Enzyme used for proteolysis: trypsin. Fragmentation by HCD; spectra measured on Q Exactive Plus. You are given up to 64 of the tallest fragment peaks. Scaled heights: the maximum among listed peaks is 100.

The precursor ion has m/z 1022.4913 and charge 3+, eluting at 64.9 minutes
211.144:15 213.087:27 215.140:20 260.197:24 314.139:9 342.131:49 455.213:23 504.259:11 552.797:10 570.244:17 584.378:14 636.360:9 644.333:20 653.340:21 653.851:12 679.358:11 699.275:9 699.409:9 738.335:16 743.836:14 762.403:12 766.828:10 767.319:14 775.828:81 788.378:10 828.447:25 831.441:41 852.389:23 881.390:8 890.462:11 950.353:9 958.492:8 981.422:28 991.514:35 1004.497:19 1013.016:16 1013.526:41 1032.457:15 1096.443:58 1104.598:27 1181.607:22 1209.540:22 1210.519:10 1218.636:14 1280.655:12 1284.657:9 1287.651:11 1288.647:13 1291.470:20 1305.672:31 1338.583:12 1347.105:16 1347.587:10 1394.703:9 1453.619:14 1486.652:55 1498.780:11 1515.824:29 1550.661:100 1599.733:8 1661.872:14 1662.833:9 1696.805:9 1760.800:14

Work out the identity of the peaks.
y2 +IK 260.197, y4 +ED 504.259, y6 +SM[Oxidation] 738.335, y7 +N 852.389, y8 +E 981.422, y9 +D 1096.443, y10 +I 1209.540, y11 +E 1338.583, y12 +D 1453.619, y13 +P 1550.661, y13 2+ 775.828, y15 +PL 1760.800, b2 +TL 215.140, b5 +QKL 584.378, b6 +D 699.409, b7 +E 828.447, b8 +Y 991.514, b9 +L 1104.598, b9 2+ 552.797, b10 +N 1218.636, b11 +S 1305.672, b11 2+ 653.340, b13 +PL 1515.824, y7-CH4SO 788.378, y9-CH4SO 1032.457, y13-CH4SO 1486.652, y13-CH4SO 2+ 743.836, y13-H2O 2+ 766.828, y13-NH3 2+ 767.319, y14-CH4SO 1599.733, y15-CH4SO 1696.805, b11-H2O 1287.651, b11-NH3 1288.647, b11-H2O 2+ 644.333, b13-NH3 1498.780, internal PL 211.144, internal PD 213.087, internal PDE 342.131, internal LPDE 455.213, internal PDEID 570.244

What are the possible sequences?
* TLQKLDEYLNSPLPDEIDENSM[Oxidation]EDIK (99%)